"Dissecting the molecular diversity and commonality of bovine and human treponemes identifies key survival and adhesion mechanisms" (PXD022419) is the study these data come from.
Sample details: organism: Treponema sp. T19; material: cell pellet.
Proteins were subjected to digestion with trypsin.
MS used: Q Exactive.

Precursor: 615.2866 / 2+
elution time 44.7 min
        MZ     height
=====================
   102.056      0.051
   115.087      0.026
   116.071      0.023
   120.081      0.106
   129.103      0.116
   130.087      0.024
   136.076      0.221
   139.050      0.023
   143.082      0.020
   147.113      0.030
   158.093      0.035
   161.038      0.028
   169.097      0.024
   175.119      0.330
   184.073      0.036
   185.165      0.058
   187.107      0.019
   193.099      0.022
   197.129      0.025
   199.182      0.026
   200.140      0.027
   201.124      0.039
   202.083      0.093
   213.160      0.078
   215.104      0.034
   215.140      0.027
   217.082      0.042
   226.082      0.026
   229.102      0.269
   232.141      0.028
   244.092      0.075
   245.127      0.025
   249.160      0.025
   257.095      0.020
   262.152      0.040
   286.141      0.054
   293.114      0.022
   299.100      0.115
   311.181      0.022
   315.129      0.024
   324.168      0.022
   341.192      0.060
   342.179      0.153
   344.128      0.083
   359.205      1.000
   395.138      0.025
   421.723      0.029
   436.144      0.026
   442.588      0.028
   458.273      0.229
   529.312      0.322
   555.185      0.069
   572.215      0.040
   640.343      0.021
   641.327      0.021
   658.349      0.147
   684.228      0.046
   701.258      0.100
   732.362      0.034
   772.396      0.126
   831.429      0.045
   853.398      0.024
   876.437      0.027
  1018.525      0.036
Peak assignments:
y1 +R: 175.119
y2 +S: 262.152
y3 +P: 359.205
y4 +V: 458.273
y5 +A: 529.312
y6 +E: 658.349
y7 +N: 772.396
b2 +C(pyrocam)I: 257.095
b3 +S: 344.128
b5 +NN: 572.215
b6 +E: 701.258
y1-NH3: 158.093
y2-NH3: 245.127
y3-H2O: 341.192
y3-NH3: 342.179
y6-H2O: 640.343
y6-NH3: 641.327
b5-NH3: 555.185
b6-NH3: 684.228
a2: 229.102
int SN-H2O: 184.073
int VP: 197.129
int IS: 201.124
int SN: 202.083
int NE-H2O: 226.082
int NE: 244.092
int NEA: 315.129
imm E: 102.056
ID: C(pyrocam)ISNNEAVPSR - more likely than not
Observed mass: 1228.559 Da